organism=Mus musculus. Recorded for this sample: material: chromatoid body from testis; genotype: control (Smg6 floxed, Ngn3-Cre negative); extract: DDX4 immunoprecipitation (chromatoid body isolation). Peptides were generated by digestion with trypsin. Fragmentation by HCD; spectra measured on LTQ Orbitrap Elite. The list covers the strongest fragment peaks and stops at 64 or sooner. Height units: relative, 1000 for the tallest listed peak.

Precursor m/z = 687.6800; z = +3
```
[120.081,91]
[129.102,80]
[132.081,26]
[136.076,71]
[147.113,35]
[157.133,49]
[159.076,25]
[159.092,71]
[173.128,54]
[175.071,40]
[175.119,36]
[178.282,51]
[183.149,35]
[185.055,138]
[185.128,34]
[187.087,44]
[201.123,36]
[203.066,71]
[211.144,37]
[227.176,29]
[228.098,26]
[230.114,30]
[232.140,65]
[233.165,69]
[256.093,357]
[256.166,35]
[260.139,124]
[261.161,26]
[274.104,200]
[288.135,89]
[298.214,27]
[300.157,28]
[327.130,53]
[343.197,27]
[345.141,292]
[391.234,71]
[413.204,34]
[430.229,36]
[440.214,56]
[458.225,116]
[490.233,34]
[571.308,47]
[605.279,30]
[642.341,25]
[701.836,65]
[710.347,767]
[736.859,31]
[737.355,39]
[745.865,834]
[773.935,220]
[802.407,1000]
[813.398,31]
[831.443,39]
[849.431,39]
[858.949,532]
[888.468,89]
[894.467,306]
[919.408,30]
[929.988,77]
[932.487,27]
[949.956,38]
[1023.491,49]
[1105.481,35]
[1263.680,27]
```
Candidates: {"DSAALLAPLFSEEEAREGR": "high"}
Formula: C88H141N25O32; Intensity explained: 79%; Backbone bonds with an ion: 9 of 18; Protein: Tudor domain-containing protein 6 (Tdrd6, P61407); Position in protein: 1991-2009; Measured neutral mass: 2060.018 Da; Residues the ladder does not order: D1-S2, P8-L9, F10-E17
Ion assignments:
  120.081 immonium F
  157.133 int. AL-CO
  159.076 int. SA
  175.071 a2
  175.119 y1
  183.149 int. PL-CO
  185.055 b2-H2O
  185.128 int. AL
  203.066 b2
  211.144 int. PL
  227.176 int. LL
  230.114 int. SAA
  232.140 y2
  233.165 int. LF-CO
  256.093 b3-H2O
  256.166 int. AAL
  261.161 int. LF
  274.104 b3
  298.214 int. ALL
  327.130 b4-H2O
  343.197 int. SAAL
  345.141 b4
  430.229 a5
  440.214 b5-H2O
  458.225 b5
  571.308 b6
  605.279 y10^2
  642.341 b7
  701.836 y12-NH3^2
  710.347 y12^2
  736.859 y13-H2O^2
  737.355 y13-NH3^2
  745.865 y13^2
  802.407 y14^2
  858.949 y15^2
  894.467 y16^2
  929.988 y17^2